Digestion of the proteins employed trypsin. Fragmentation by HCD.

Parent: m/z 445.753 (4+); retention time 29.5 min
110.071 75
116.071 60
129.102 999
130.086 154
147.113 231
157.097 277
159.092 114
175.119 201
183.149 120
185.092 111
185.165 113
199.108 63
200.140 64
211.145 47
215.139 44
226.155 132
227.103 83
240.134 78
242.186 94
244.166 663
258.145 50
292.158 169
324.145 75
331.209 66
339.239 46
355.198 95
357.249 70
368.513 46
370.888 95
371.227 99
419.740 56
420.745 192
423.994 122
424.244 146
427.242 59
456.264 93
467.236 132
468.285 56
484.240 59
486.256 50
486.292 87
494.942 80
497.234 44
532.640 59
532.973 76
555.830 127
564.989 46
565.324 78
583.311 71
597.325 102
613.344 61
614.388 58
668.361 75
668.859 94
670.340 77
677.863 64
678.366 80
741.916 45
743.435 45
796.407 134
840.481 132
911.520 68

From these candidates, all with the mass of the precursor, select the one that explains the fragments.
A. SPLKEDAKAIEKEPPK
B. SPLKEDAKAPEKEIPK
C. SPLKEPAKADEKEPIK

The peptide is SPLKEDAKAPEKEIPK (B). Matched b and y ions per candidate: 16 for A, 20 for B and 12 for C.

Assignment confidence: almost certain, 99%
Assignments: 129.102 (y_1-H2O), 130.086 (y_1-NH3), 147.113 (y_1), 157.097 (a_2), 183.149 (int(PL-CO)), 185.092 (b_2), 199.108 (int(PE-CO)), 200.140 (int(AK)), 211.145 (int(PL)), 226.155 (y_2-H2O), 227.103 (int(PE)), 240.134 (int(KE-H2O)), 242.186 (int(LK)), 244.166 (y_2), 258.145 (int(KE)), 339.239 (y_3-H2O), 355.198 (int(PEK)), 357.249 (y_3), 370.888 (y_10+++), 371.227 (int(LKE)), 420.745 (y_7++), 423.994 (y_15++++), 424.244 (y_15++++ iso1), 456.264 (y_8++), 468.285 (y_4-H2O), 484.240 (int(PEKE)), 486.256 (int(LKED)), 486.292 (y_4), 494.942 (y_13+++), 532.640 (y_14+++), 532.973 (y_14+++ iso1), 555.830 (y_10++), 564.989 (y_15+++), 565.324 (y_15+++ iso1), 583.311 (int(PLKED)), 597.325 (int(PEKEI)), 613.344 (y_11++), 614.388 (y_5), 668.859 (y_12-H2O++), 670.340 (b_6), 677.863 (y_12++), 678.366 (y_12++ iso1), 741.916 (y_13++), 743.435 (y_6), 840.481 (y_7), 911.520 (y_8)